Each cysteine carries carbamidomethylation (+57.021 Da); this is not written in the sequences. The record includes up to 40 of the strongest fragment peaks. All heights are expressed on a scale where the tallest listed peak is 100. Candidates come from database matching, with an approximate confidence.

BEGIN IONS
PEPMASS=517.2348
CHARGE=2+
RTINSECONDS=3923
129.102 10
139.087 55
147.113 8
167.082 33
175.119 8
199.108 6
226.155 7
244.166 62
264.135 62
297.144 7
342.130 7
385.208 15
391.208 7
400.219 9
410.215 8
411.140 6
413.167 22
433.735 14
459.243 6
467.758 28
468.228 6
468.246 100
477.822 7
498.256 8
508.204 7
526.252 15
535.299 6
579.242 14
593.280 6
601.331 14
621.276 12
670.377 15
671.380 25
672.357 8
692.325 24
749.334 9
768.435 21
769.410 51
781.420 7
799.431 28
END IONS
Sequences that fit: {"S(ph)PPEDAIPK": "99%"}
Mods: phosphorylation on S1 | Theoretical neutral mass: 1032.4529 Da | Mass error: +2.1 ppm | Bond coverage: 5 of 8 | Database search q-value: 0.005 | Source protein: Regulator of chromosome condensation (Rcc1, Q8VE37) | Residues: 11-19 | Species: Mus musculus | Precursor neutral mass: 1032.455 Da | Stretches of unproven order: E4-I7
Explained peaks: [(129.102, "y1-H2O+"), (147.113, "y1+"), (167.082, "b2-H3PO4+"), (226.155, "y2-H2O+"), (244.166, "y2+"), (264.135, "b3-H3PO4+"), (342.130, "int PED"), (385.208, "y7++"), (413.167, "int PEDA"), (433.735, "y8++"), (468.246, "prec-H3PO4++"), (508.204, "b5-H3PO4+"), (526.252, "int PEDAI"), (579.242, "b6-H3PO4+"), (672.357, "y6+"), (692.325, "b7-H3PO4+"), (769.410, "y7+")]

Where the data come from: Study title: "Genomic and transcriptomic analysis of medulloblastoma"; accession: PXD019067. Sample: Mus musculus. Sample conditions: material: cerebellar neural progenitor cells (primary culture); extract: phosphopeptides. The enzyme used for digestion was trypsin. MS instrument: LTQ Orbitrap Elite.